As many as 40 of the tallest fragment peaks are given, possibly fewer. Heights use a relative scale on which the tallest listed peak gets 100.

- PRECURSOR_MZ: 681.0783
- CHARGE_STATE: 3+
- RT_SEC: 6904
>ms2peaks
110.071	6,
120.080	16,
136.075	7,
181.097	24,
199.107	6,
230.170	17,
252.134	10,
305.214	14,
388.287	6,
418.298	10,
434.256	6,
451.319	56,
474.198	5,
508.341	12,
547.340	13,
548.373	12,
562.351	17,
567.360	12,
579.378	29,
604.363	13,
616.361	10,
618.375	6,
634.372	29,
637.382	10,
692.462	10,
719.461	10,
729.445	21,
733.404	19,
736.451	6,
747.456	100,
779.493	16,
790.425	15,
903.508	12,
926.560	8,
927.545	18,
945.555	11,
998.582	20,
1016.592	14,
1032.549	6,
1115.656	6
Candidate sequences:
#1 [TMTpro]-LESLPTAVFSLQK[TMTpro] (99%)
PTMs: a TMTpro tag on the N-terminus and a TMTpro tag on K13; Chemical formula: C82[13C]14H159N17[15N]4O26; Mass error: +0.7 ppm; Cleavages seen: 11 of 12; Protein match: Volume-regulated anion channel subunit LRRC8D (Lrrc8d, Q8BGR2); Organism: Mus musculus; Neutral mass: 2040.213 Da; Stretches of unproven order: P5-T6
Peak annotations: y1 at 451.319; y2 at 579.378; y3 at 692.462; y4 at 779.493; y5 at 926.560; b1 at 418.298; b2 at 547.340; b3 at 634.372; b4 at 747.456; b6 at 945.555; b7 at 1016.592; b8 at 1115.656; y2-NH3 at 562.351; b3-H2O at 616.361; b4-H2O at 729.445; b6-H2O at 927.545; b7-H2O at 998.582; a4 at 719.461; internal PT-H2O at 181.097; internal PT at 199.107; Imm-F at 120.080; cleaved tag at 305.214

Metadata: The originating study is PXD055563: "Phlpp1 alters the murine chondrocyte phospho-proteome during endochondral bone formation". The origin of the sample is Mus musculus. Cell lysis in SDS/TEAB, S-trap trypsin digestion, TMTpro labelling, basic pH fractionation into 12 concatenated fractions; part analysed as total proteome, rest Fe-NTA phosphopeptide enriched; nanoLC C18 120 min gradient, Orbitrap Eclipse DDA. Enzyme used for proteolysis: trypsin.